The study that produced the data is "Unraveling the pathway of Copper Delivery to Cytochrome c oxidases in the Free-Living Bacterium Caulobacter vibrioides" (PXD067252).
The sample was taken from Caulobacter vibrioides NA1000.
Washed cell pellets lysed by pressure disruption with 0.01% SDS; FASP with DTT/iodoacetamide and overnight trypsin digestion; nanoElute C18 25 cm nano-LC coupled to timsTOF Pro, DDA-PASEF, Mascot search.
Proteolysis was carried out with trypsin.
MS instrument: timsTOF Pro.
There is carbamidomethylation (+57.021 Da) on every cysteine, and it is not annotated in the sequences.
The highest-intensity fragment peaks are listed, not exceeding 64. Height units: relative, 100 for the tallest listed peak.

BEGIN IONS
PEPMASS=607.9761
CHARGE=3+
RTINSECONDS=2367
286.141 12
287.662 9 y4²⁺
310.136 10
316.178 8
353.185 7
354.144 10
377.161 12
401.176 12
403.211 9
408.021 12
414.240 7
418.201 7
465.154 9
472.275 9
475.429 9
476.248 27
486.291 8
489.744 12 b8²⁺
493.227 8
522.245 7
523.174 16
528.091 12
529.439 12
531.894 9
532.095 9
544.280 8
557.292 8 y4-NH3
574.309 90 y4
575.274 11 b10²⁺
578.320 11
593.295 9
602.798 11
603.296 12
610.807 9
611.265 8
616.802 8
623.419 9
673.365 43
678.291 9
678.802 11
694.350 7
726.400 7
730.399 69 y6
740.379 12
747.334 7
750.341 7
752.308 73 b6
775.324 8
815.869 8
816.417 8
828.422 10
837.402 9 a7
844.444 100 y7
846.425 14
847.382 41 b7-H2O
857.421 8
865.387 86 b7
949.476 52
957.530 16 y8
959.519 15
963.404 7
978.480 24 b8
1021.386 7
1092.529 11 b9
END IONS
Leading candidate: TKEDDYLLNGVVNWR
Confidence: 0.90
Alternative assignments: nothing close
Modifications: none | Formula: C81H124N22O26 | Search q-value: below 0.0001 | Protein match: TonB-dependent receptor (CCNA_01021, A0A0H3C6A4) | Position in protein: 194-208 | Organism: Caulobacter vibrioides